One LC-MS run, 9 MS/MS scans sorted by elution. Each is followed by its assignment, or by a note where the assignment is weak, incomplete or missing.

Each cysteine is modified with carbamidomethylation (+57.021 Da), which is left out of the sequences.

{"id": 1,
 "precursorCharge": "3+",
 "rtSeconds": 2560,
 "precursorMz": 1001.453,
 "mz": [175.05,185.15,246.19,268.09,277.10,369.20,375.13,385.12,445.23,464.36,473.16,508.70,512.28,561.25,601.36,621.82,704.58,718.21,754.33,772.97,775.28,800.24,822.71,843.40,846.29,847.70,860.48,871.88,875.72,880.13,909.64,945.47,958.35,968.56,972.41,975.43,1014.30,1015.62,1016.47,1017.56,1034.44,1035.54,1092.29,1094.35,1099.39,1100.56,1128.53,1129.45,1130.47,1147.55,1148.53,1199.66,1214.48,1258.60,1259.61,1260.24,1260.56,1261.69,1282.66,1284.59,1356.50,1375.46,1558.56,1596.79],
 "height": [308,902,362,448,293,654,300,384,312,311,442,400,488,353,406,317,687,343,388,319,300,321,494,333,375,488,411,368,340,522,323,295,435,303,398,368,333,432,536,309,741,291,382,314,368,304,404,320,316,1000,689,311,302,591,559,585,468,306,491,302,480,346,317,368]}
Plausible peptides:
* NKDSGSDTASAIIPSTTPSVDSDDES(ph)VVK | low
* NKDSGSDTASAIIPSTTPSVDS(ph)DDESVVK | low
The peaks do not settle the modification site.
From protein: Rab11 family-interacting protein 1 (RAB11FIP1, Q6WKZ4)
Fragment assignments, taking the likeliest candidate: y2 246.19, b4 445.23, y4 512.28, y8-H3PO4 860.48, y16++ 871.88, b10-H2O 945.47, y8 958.35, y9-H3PO4 975.43, b11 1034.44, b11 isotope 1035.54, y21++ 1099.39, b12 1147.55, b12 isotope 1148.53, y12-H3PO4 1258.60, y12 1356.50, y14 1558.56

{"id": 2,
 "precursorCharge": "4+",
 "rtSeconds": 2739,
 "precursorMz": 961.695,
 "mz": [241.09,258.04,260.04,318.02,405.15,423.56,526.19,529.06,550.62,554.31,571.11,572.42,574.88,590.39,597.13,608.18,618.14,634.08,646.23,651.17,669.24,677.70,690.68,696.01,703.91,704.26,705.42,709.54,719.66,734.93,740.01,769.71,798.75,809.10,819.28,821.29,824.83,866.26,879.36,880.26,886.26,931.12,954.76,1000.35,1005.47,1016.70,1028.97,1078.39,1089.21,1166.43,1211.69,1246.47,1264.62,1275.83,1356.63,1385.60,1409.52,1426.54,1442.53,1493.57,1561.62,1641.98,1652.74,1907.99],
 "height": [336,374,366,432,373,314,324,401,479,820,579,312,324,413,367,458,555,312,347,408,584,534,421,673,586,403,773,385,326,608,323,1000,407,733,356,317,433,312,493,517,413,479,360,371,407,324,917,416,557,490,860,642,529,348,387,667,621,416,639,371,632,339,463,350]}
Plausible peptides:
* GRKNDGTFSDTSSAIIPSTHMPDANSEFSSGEIQMK at M+1 | moderate
* GRKNDGTFSDTSSAIIPSTHMPDAN(deam)SEFSSGEIQMK | very low
The 1 Da shift has two readings: isotope or deamidation.
Fragment assignments, taking the likeliest candidate: y2-H2O or y4++ 260.04, b5 571.11, b11++ 590.39, b12++ 634.08, b19+++ 646.23, y6 705.42, y8 879.36, b10 1078.39, y12 1356.63, y17 1907.99

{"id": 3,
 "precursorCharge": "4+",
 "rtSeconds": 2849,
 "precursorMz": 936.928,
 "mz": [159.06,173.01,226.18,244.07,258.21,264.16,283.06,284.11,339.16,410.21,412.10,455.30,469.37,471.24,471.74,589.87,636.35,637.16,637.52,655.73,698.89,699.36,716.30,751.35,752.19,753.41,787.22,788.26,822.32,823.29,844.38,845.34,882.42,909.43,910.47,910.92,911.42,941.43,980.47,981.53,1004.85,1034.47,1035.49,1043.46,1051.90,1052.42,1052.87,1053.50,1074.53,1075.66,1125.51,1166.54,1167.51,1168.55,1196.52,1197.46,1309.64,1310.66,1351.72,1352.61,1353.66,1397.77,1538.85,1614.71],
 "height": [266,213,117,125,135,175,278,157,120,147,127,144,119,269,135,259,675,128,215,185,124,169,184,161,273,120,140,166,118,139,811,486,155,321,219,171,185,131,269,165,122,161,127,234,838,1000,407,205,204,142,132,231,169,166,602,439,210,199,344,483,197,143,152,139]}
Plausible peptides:
* DRWEEAGPPSALSSSAPGQGPEADGQWASADFREGK at M+1 | moderate
* DRWEEAGPPSALSSSAPGQ(deam)GPEADGQWASADFREGK | very low
* DRWEEAGPPSALSSSAPGQGPEADGQ(deam)WASADFREGK | very low
From protein: Death-inducer obliterator 1 (DIDO1, Q9BTC0)
Fragment assignments, taking the likeliest candidate: imm. W 159.06, a2 244.07, y8++ 455.30, y4-H2O or b8++ 471.24, y5 636.35, y5 isotope 637.16, b13++ 698.89, b5 716.30, y6 751.35, b6 787.22, y7 822.32, b7 844.38, b7 isotope 845.34, y16++ 882.42, y8 909.43, y8 isotope 910.47, y17++ 910.92, b8 941.43, y9 980.47, y9 isotope 981.53, y20++ 1052.42, b10 1125.51, y10 1166.54, y10 isotope 1167.51, b11 1196.52, b11 isotope 1197.46, b12 1309.64, b12 isotope 1310.66, y12 1351.72

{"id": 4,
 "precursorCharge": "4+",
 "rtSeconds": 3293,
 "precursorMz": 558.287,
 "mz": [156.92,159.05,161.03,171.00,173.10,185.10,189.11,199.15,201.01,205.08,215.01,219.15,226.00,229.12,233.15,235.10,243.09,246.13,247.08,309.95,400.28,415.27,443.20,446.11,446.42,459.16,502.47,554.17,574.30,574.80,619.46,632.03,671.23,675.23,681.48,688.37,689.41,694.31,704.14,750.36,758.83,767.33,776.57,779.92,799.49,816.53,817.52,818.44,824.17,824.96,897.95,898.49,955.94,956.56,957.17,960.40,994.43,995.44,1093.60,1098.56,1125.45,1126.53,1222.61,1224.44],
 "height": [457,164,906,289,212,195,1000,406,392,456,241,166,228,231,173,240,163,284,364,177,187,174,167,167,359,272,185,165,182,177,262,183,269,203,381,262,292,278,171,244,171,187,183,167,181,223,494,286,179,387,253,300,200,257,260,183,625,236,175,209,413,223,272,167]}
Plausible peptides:
* STMDFIRFEGEVENKSLVK at M+1 | very high
Intensity explained: 28%; From protein: A-kinase anchor protein 17A (AKAP17A, Q02040)
Fragment assignments: a2 161.03, b2-H2O 171.00, b2 189.11, y2-NH3 229.12, y2 246.13, y4 446.42, y5 574.30, y6 688.37, y7-H2O 799.49, y7 817.52, y7 isotope 818.44, y15++ 898.49, y16++ 955.94

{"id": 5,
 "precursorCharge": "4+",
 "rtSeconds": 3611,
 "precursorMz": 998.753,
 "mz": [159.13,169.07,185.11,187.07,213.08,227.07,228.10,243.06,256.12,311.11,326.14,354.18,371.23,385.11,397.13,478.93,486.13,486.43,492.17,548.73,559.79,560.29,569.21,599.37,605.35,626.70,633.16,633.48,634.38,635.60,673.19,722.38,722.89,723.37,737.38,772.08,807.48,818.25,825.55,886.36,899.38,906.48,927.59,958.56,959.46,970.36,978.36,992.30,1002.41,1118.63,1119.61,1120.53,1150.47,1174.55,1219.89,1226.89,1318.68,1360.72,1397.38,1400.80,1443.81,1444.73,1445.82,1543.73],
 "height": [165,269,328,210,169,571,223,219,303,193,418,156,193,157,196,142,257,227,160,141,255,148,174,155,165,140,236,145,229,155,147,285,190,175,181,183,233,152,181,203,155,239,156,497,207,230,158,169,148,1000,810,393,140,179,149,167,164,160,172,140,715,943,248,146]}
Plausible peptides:
* VSSPSPATDGKVFSISSQNQQESSVPEVPDVAHLPLEK at M+1 | high
Intensity explained: 37%; From protein: PHD finger protein 20-like protein 1 (PHF20L1, A8MW92)
Fragment assignments: a2 159.13, b2-H2O 169.07, b2 187.07, b3-H2O 256.12, b4 371.23, y4 486.43, y10++ 559.79, y5 599.37, y13++ 722.38, b15++ 737.38, y14++ or b16-H2O++ 772.08, y7 807.48, b10 899.38, y8 906.48, y10 1118.63, y10 isotope 1119.61, b14 1360.72, y13 1443.81, b16-NH3 or b30++ 1543.73

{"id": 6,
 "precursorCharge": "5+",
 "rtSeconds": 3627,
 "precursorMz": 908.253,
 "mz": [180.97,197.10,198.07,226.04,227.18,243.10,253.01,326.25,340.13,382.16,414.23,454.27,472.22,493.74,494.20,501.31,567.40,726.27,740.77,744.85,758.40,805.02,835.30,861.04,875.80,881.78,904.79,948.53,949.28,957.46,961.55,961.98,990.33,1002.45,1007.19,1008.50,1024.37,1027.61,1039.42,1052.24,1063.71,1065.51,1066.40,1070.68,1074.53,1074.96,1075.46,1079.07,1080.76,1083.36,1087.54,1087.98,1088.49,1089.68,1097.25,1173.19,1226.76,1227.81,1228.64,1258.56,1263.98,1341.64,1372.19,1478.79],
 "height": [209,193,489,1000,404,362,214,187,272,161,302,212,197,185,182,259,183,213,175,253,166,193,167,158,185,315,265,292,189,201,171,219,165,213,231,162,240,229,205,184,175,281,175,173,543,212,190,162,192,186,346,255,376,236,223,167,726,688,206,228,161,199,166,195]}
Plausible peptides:
* QNPQNIGDHMLTCSLSPKIDLPEVQIEHDPELEKESPGLK at M+1 | moderate
Fragment assignments: b2-NH3 226.04, b2 243.10, b3 340.13, y4 414.23, y5 501.31, y7 758.40, y15++ 861.04, y23+++ 881.78, precursor-H2O^5 904.79, y19++ 1087.54, b21-H2O++ 1173.19, y11 1226.76, y11 isotope 1227.81, y22++ 1258.56, y12 1341.64, y13 1478.79

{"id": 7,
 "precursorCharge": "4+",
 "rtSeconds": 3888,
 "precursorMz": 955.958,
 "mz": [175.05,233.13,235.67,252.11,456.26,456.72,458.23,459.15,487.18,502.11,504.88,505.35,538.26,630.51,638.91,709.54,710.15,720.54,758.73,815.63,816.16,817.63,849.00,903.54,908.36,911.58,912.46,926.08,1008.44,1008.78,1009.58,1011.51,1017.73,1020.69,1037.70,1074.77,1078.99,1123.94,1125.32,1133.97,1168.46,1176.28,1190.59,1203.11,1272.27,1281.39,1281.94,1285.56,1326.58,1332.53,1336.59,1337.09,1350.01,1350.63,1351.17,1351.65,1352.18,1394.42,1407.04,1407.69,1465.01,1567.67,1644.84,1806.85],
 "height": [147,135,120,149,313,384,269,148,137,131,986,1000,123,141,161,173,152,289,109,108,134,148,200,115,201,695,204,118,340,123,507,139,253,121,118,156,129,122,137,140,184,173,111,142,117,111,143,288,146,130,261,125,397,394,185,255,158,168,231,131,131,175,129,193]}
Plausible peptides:
* YSTSVVEKTHGCPEWREECSFELPPGALDGLLR at M+1 | high
Intensity explained: 37%; From protein: Rab11 family-interacting protein 5 (RAB11FIP5, Q9BXF6)
Fragment assignments: y1 175.05, b2-H2O 233.13, y9++ 456.72, y4 458.23, y10++ 504.88, b5 538.26, y9 911.58, y9 isotope 912.46, y10 1008.44, b19++ 1168.46, y31+++ 1190.59, b20-H2O++ 1203.11, b21++ 1285.56, b12-NH3 1332.53, b22++ 1350.01, b23++ 1407.04, b27++ 1567.67, y15 1644.84

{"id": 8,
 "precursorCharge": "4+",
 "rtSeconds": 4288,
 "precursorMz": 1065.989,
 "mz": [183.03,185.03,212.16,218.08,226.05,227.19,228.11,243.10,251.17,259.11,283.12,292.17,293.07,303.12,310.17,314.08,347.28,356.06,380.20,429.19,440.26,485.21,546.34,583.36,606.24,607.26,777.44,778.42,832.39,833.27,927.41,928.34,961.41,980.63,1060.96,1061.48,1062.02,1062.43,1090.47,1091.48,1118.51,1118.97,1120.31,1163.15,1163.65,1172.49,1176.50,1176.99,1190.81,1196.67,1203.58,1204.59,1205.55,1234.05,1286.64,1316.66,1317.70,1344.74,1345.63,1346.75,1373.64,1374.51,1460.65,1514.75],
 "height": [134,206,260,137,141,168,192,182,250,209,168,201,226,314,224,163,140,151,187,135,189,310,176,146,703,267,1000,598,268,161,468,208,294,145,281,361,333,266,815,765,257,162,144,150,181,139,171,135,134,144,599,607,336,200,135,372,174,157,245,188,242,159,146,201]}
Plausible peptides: unidentified

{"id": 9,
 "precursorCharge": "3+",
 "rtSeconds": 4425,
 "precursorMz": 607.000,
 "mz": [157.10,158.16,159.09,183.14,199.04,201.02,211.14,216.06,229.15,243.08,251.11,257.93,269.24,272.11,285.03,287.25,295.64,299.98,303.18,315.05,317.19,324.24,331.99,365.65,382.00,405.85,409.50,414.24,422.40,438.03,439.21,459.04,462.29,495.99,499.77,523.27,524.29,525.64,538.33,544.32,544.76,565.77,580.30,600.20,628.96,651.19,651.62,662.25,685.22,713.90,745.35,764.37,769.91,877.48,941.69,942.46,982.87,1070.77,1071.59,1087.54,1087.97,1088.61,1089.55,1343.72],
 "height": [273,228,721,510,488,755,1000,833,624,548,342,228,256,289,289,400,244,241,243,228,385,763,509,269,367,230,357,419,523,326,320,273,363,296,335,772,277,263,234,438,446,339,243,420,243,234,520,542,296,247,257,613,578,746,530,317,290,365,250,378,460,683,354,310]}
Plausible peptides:
* LDTSQWPLLLKNFDK at M+1 | very high
Intensity explained: 30%; From protein: H/ACA ribonucleoprotein complex subunit DKC1 (DKC1, O60832)
Fragment assignments: imm. W 159.09, a2 201.02, b2-H2O 211.14, b2 229.15, b7-H2O++ 405.85, y8++ 495.99, y4 523.27, y4 isotope 524.29, y9++ 544.76, y5 651.19, y12++ 745.35, y6 764.37, y7 877.48, b8 941.69, y9 1087.54

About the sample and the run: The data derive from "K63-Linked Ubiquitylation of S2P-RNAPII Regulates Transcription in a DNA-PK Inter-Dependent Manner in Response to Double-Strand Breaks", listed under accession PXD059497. This sample is of Homo sapiens origin. Recorded for this sample: strain: U2OS; material: cell lysate immunoprecipitate; treatment: neocarzinostatin; time: 2 h; antibody: S2P-RNAPII; extract: immunoprecipitation, on-bead digestion. Proteins were cut into peptides with trypsin. Recorded with HCD fragmentation (instrument: Orbitrap Fusion Lumos). Fragments were measured at unit resolution, so match them within 0.5 m/z.